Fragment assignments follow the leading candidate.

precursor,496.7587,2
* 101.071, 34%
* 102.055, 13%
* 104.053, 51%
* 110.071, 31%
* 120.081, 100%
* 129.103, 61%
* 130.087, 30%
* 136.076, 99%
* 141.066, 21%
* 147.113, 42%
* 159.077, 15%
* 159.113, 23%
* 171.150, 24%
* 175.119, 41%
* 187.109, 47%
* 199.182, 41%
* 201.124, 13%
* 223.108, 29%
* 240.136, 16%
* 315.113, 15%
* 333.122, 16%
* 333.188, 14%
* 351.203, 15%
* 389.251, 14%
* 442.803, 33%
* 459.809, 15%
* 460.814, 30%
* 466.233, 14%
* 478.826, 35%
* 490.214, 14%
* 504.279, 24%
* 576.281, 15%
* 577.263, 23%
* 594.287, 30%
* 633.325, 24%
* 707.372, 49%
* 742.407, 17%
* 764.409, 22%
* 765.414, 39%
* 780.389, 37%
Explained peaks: 120.081 Imm-F, 129.103 y1-H2O, 707.372 y6, 147.113 y1, 101.071 Imm-Q, 594.287 y5, 130.087 y1-NH3, 577.263 y5-NH3, 576.281 y5-H2O, 351.203 y3, 466.233 y4
Best candidate: GDIIQDGFK, 0.99
Elemental formula: C44H69N11O15; Error: +5.4 ppm; Matched intensity: 34%; Cleavages seen: 5 of 8; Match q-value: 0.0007; Protein: Putative lipoate-protein ligase A (AIM22, P47051); Taxon: Saccharomyces cerevisiae; Measured neutral mass: 991.503 Da; Stretches of unproven order: G1-I3, G7-F8

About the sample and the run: Sample source (organism): Saccharomyces cerevisiae. Conditions of this sample: material: mitochondria; genotype: wild type; method: Orbitrap Exploris 480, DDA positive mode. Protein cleavage by trypsin. Method used for fragmentation: HCD.